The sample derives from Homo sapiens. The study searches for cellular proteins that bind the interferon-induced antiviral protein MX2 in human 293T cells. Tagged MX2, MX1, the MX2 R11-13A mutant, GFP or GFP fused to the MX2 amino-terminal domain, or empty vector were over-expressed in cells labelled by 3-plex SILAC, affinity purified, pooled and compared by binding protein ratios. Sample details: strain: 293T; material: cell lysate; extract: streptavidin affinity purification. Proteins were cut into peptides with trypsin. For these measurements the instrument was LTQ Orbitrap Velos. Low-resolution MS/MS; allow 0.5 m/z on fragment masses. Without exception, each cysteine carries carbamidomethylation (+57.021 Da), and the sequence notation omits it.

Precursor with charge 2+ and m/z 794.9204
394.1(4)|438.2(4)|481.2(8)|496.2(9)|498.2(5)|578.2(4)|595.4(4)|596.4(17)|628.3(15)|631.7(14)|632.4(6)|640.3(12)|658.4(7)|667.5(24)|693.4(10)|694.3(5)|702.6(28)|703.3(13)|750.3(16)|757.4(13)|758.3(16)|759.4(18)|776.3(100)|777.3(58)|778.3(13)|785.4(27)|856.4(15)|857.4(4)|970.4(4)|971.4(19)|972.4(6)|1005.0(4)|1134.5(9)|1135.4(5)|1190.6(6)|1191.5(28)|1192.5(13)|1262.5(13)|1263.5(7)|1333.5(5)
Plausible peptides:
- ALAAAGYDVEK[+4.0251]NNSR[+6.0201] (99%)
Mods: a SILAC label on K11 and a heavy SILAC label on R15; Chemical formula: C60[13C]6H103[2H]4N21O24; Precursor mass error: +0.8 ppm; Explained intensity: 48%; Measured neutral mass: 1587.826 Da; Order not shown by the fragments: N12-R15
Ions assigned:
394.1(4) [unassigned]|438.2(4) [b6-NH3]|481.2(8) [unassigned]|496.2(9) [y4]|498.2(5) [unassigned]|578.2(4) [unassigned]|595.4(4) [unassigned]|596.4(17) [y10^2+]|628.3(15) [y5]|631.7(14) [y11^2+]|632.4(6) [unassigned]|640.3(12) [unassigned]|658.4(7) [y12-H2O^2+]|667.5(24) [y12^2+]|693.4(10) [unassigned]|694.3(5) [unassigned]|702.6(28) [unassigned]|703.3(13) [y13^2+]|750.3(16) [y14-H2O^2+]|757.4(13) [y6]|758.3(16) [unassigned]|759.4(18) [y14^2+]|776.3(100) [unassigned]|777.3(58) [unassigned]|778.3(13) [unassigned]|785.4(27) [unassigned]|856.4(15) [y7]|857.4(4) [y7 iso1]|970.4(4) [unassigned]|971.4(19) [y8]|972.4(6) [y8 iso1]|1005.0(4) [unassigned]|1134.5(9) [y9]|1135.4(5) [y9 iso1]|1190.6(6) [b12-NH3]|1191.5(28) [y10]|1192.5(13) [y10 iso1]|1262.5(13) [y11]|1263.5(7) [y11 iso1]|1333.5(5) [y12]